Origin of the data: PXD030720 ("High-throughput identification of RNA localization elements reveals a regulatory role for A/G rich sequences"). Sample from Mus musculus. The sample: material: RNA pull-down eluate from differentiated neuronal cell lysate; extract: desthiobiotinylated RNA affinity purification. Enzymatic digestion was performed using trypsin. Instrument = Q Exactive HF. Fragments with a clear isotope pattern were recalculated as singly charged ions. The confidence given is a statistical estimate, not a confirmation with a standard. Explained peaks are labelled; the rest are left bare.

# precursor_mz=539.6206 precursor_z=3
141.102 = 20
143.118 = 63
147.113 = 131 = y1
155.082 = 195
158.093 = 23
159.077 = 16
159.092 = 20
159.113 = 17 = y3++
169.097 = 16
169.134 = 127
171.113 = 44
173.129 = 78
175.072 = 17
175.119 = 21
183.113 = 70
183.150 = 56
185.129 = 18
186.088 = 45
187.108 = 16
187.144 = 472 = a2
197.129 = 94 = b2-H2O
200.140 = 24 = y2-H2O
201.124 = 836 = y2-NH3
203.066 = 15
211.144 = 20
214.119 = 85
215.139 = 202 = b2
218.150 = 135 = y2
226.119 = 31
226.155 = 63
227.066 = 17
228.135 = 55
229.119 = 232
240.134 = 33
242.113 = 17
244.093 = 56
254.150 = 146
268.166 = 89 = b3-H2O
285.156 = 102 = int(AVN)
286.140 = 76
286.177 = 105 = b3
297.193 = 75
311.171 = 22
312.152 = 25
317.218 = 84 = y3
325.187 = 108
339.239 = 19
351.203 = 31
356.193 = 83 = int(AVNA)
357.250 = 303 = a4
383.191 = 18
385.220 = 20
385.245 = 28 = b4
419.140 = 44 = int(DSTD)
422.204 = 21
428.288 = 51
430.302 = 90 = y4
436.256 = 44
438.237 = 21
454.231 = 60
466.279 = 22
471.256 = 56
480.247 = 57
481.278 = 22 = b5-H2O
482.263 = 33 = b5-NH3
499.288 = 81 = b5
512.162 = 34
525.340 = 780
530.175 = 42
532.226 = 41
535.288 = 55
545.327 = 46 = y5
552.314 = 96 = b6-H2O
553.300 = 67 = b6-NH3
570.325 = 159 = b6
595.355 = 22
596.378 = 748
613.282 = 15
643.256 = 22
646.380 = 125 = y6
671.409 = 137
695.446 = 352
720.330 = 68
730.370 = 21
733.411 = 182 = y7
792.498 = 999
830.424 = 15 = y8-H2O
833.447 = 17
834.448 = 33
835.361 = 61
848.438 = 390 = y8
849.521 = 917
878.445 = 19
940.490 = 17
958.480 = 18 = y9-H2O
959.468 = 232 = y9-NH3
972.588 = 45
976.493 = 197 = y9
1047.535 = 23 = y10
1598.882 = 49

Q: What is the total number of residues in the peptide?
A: The peptide is 16 residues long.

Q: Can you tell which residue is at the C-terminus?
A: K, that is, lysine.

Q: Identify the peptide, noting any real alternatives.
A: TLAVNAAQDSTDLVAK
Assignment confidence: very strong